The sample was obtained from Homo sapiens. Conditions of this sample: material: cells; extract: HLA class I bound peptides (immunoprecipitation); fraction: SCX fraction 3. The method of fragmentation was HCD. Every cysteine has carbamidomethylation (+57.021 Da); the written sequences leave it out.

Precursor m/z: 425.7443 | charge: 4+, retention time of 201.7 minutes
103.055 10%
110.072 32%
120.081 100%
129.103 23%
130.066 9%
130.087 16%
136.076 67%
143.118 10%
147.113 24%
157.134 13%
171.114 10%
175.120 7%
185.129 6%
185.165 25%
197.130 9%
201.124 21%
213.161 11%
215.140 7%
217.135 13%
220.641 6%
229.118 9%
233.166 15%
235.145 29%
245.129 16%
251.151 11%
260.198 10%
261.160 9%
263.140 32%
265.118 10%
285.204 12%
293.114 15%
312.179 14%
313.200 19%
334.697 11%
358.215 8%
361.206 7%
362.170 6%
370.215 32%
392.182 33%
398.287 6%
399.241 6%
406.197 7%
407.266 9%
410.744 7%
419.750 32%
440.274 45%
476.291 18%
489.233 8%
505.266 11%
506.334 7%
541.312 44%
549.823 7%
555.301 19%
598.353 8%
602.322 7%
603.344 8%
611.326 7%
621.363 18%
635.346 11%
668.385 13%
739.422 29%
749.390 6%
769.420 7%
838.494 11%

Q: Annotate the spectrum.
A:
y1 +K: 147.113
y3 +HR: 440.274
y3++: 220.641
y4 +D: 555.301
y5 +L: 668.385
y5++: 334.697
y6 +A: 739.422
y6++: 370.215
y7 +V: 838.494
y7++: 419.750
y8++ +L: 476.291
y9++ +F: 549.823
y10++ +P: 598.353
y10+++: 399.241
b2 +VY: 263.140
b3 +E: 392.182
b4 +L: 505.266
b5 +P: 602.322
b6 +F: 749.390
y1-H2O: 129.103
y1-NH3: 130.087
y2-H2O: 285.204
y6-H2O++: 361.206
y7-H2O++: 410.744
y9-NH3++: 541.312
b2-H2O: 245.129
a2: 235.145
internal VA-CO: 143.118
internal AL-CO: 157.134
internal VA: 171.114
internal AL: 185.129
internal LV-CO: 185.165
internal LD-CO: 201.124
internal LV: 213.161
internal LD: 229.118
internal FL-CO: 233.166
internal FL: 261.160
internal YE-CO: 265.118
internal YE: 293.114
internal LPF: 358.215
internal YEL: 406.197
imm H: 110.072
imm F: 120.081
imm Y: 136.076

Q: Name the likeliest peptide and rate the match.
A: {"VYELPFLVALDHRK": "very strong"}

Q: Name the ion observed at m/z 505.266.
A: The signal at m/z 505.266 is annotated b4: the first 4 residues (VYEL), charge 1+.